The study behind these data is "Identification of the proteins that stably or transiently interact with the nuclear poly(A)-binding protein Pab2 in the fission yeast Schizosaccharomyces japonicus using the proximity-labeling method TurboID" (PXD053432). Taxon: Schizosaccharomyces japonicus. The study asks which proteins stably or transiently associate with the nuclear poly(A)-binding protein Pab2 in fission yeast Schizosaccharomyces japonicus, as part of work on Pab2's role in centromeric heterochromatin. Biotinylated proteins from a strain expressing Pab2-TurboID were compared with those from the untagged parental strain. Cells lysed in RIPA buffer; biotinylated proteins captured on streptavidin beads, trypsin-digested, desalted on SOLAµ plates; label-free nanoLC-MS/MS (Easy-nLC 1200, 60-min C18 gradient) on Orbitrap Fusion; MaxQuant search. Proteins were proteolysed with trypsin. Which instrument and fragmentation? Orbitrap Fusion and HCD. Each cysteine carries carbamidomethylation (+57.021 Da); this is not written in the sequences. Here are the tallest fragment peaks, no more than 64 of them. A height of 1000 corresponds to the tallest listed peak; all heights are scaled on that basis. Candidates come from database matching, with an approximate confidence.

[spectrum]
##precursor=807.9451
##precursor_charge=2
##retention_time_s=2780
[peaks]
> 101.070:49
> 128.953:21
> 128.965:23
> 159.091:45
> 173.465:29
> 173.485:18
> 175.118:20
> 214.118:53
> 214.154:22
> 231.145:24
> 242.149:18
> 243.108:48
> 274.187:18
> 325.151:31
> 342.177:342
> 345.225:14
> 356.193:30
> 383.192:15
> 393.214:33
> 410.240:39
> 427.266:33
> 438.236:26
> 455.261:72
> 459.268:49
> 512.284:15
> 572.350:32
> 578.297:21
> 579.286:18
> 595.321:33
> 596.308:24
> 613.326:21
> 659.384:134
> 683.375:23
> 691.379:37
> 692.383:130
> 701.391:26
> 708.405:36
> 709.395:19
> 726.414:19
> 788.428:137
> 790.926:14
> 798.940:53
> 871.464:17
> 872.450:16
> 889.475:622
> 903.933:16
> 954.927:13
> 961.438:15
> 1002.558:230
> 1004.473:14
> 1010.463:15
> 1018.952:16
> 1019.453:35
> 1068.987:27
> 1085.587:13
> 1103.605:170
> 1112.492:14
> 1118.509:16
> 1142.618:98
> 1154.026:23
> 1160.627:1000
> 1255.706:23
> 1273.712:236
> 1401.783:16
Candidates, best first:
* VNQIGTITESLNAVR (secure, 99%)
Modifications: none | Precursor mass error: +1.2 ppm | Matched intensity: 87% | Bonds covered: 13 of 14 | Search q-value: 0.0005
Peak annotations: y1 175.118, y2 274.187, y3 345.225, y4 459.268, y5 572.350, y6 659.384, y7 788.428, y8 889.475, y9 1002.558, y10 1103.605, y11 1160.627, y12 1273.712, y13²⁺ 701.391, b2 214.118, b3 342.177, b4 455.261, b5 512.284, b6 613.326, b7 726.414, y8-H2O 871.464, y8-NH3 872.450, y10-H2O 1085.587, y11-H2O 1142.618, y12-H2O 1255.706, y13-H2O²⁺ 692.383, b3-NH3 325.151, b4-NH3 438.236, b6-H2O 595.321, b6-NH3 596.308, b7-H2O 708.405, b7-NH3 709.395, a4 427.266, precursor-H2O²⁺ 798.940, int. QI-CO 214.154, int. QI 242.149, int. NQ 243.108, int. NQI 356.193, imm. Q 101.070